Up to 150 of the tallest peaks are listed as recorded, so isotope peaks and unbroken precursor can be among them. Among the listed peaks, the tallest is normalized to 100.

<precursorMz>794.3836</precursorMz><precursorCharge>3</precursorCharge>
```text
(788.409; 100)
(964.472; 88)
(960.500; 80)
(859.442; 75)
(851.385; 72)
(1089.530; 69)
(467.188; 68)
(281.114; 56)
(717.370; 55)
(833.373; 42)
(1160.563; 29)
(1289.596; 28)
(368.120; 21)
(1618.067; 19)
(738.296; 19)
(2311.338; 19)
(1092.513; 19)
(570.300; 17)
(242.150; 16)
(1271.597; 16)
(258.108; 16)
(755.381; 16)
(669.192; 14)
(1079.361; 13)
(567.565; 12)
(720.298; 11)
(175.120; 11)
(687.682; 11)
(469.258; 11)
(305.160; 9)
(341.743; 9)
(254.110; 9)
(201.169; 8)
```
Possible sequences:
1. DHDVPSSIIQEAETAAFTFFR | 99%
Modified residues: none | Calculated mass: 2380.1335 Da | Intensity explained: 83% | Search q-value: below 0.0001 | Species: Sordaria macrospora | Precursor neutral mass: 2380.129 Da | Order taken from the database: D1-D3, P5-S7
Explained peaks: 788.409 y6; 964.472 b9; 960.500 y8; 859.442 y7; 851.385 b8; 1089.530 y9; 467.188 b4; 717.370 y5; 833.373 b8-H2O; 1160.563 y10; 1289.596 y11; 368.120 b3; 738.296 b7; 1092.513 b10; 570.300 y4; 242.150 int(IQ); 1271.597 y11-H2O; 258.108 int(QE); 720.298 b7-H2O; 175.120 y1; 469.258 y3; 305.160 y2-NH3

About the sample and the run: Source species: Sordaria macrospora. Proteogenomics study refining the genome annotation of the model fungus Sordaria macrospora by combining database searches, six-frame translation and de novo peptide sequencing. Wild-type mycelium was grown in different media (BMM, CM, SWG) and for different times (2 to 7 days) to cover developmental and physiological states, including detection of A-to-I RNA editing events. The sample: strain: R19027 (wild type); genotype: wild type; genome: PRJNA391581; material: mycelium; time: 7 days; medium: BMM liquid medium; method: trypsin digestion, pH 8. Proteolysis: trypsin.